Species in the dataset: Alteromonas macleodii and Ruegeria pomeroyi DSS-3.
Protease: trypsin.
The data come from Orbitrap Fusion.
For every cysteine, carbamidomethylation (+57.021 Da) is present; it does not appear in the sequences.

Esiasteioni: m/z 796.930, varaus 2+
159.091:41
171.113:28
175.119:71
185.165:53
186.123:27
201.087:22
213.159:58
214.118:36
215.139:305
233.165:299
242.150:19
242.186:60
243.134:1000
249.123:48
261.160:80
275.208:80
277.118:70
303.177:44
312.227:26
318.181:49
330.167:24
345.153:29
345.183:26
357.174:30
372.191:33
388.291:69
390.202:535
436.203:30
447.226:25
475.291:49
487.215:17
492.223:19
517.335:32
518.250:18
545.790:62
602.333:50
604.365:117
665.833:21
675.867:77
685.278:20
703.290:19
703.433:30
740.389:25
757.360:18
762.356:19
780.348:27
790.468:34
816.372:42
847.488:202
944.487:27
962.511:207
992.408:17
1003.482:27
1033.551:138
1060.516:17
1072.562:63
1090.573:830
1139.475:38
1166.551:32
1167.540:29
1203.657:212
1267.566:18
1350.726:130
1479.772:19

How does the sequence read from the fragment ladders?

With a charge of 2+, the precursor at m/z 796.930 amounts to 1591.845 Da as a neutral molecule.

y-ion series, C-terminus onward, starting at 19.018 (water plus a proton):
y2 275.208: +256.190 = a gap consistent with K + K
y3 388.291: +113.083 = L/I
y4 517.335: +129.044 = E
y5 604.365: +87.030 = S
y6 703.433: +99.068 = V
y7 790.468: +87.035 = S
y8 847.488: +57.020 = G
y9 962.511: +115.023 = D
y10 1033.551: +71.040 = A
y11 1090.573: +57.022 = G
y12 1203.657: +113.084 = L/I
y13 1350.726: +147.069 = F
y14 1479.772: +129.046 = E
From the last y ion to the whole peptide (MH+): 113.08 = L/I

b series, read from the N-terminus, beginning at a proton (1.007):
b2 243.134: +242.127 = a mass that would fit E + L/I, or K + N
b3 390.202: +147.068 = F

So far the sequence reads LEFLGADGSVSEL[256.190], with masses in place of the unread parts. Any L could be I.

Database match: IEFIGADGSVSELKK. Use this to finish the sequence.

256.190: KK, 256.190 by calculation
Peptide mass: 1591.846 Da (calculated).

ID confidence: secure, 99%
Matched peaks: 171.11 internal IG | 215.14 a2 | 233.17 internal FI-CO | 242.15 internal IGA | 242.19 internal LK | 243.13 b2 | 249.12 internal EF-CO | 261.16 internal FI | 275.21 y2 | 277.12 internal EF | 318.18 internal FIG | 330.17 internal SEL | 357.17 internal IGAD | 372.19 b3-H2O | 388.29 y3 | 390.20 b3 | 447.23 internal EFIG | 517.34 y4 | 545.79 y11^2+ | 602.33 y12^2+ | 604.37 y5 | 675.87 y13^2+ | 703.43 y6 | 740.39 y14^2+ | 790.47 y7 | 847.49 y8 | 962.51 y9 | 1033.55 y10 | 1072.56 y11-H2O | 1090.57 y11 | 1203.66 y12 | 1350.73 y13 | 1479.77 y14